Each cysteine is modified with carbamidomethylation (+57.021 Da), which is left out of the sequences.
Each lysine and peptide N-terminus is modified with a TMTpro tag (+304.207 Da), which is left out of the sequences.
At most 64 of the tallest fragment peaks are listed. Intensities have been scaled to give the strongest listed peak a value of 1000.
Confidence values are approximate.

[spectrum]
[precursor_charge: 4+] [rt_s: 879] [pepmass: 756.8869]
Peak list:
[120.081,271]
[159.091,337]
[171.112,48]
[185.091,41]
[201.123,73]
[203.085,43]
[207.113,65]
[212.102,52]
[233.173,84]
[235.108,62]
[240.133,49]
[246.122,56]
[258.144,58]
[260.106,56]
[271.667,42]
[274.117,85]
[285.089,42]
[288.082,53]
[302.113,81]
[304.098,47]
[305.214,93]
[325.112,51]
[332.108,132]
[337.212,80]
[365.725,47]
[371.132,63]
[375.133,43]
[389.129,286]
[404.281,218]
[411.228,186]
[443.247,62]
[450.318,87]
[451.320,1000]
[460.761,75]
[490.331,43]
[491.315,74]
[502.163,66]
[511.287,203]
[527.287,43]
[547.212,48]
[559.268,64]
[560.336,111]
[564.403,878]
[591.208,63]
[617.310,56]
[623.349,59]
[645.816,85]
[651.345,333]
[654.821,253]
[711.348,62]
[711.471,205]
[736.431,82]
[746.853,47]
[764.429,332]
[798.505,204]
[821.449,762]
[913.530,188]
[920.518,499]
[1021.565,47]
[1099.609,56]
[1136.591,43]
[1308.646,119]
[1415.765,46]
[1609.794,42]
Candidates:
* VSCLGVTDDGMAVATGSWDSFLK	almost certain
Mods: only the fixed ones; Chemical formula: C120[13C]14H212N28[15N]4O42S2; Bond coverage: 16 of 22; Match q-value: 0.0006; Precursor neutral mass: 3023.518 Da
Identified fragments:
| m/z | ion |
|---|---|
| 451.320 | y1 |
| 564.403 | y2 |
| 711.471 | y3 |
| 798.505 | y4 |
| 913.530 | y5 |
| 1099.609 | y6 |
| 404.281 | b1 |
| 491.315 | b2 |
| 651.345 | b3 |
| 764.429 | b4 |
| 821.449 | b5 |
| 920.518 | b6 |
| 1021.565 | b7 |
| 1136.591 | b8 |
| 1308.646 | b10 |
| 1609.794 | b13 |
| 623.349 | a3 |
| 736.431 | a4 |
| 171.112 | internal LG |
| 201.123 | internal VT |
| 203.085 | internal MA |
| 207.113 | internal SF-CO |
| 235.108 | internal SF |
| 240.133 | internal GVT-H2O |
| 246.122 | internal SW-CO |
| 258.144 | internal GVT |
| 260.106 | internal GMA |
| 274.117 | internal SW |
| 288.082 | internal DDG |
| 302.113 | internal WD |
| 304.098 | internal DGM |
| 332.108 | internal TDD |
| 375.133 | internal DGMA |
| 389.129 | internal TDDG |
| 120.081 | imm(F) |
| 159.091 | imm(W) |
| 305.214 | whole tag |

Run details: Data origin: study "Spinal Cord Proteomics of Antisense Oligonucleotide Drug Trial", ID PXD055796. Sample organism: Homo sapiens. The sample: run type: fraction series; material: spinal cord tissue; extract: high-pH reversed-phase peptide fraction; fraction: 06. The digestion used trypsin. Mass spectrometer Orbitrap Astral, fragmentation HCD.